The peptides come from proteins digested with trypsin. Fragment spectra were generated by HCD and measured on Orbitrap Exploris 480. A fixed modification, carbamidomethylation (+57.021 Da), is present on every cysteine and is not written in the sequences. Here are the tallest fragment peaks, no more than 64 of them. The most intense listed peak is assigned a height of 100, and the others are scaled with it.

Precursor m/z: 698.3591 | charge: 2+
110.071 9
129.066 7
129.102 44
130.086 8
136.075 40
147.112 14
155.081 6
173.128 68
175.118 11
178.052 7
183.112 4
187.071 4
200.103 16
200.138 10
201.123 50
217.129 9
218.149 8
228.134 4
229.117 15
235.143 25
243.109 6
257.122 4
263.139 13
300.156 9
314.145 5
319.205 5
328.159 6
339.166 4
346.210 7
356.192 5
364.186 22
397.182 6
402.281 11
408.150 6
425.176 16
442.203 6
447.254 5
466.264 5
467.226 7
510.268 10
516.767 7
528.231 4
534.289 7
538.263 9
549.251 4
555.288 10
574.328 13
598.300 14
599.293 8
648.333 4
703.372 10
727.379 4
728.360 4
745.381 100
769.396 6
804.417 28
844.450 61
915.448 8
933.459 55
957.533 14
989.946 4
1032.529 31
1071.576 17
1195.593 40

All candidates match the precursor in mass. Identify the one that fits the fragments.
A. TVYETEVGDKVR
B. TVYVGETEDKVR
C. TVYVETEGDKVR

C
The b and y ions that match come to 9 for A, 10 for B and 12 for C.

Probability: 0.99
Peak annotations:
175.118,y1
402.281,y3
574.328,y5
703.372,y6
804.417,y7
933.459,y8
1032.529,y9
516.767,y9++
1195.593,y10
598.300,y10++
201.123,b2
364.186,b3
915.448,y8-H2O
183.112,b2-H2O
173.128,a2
187.071,internal EG
229.117,internal VE
235.143,internal VY-CO
263.139,internal VY
136.075,Y immonium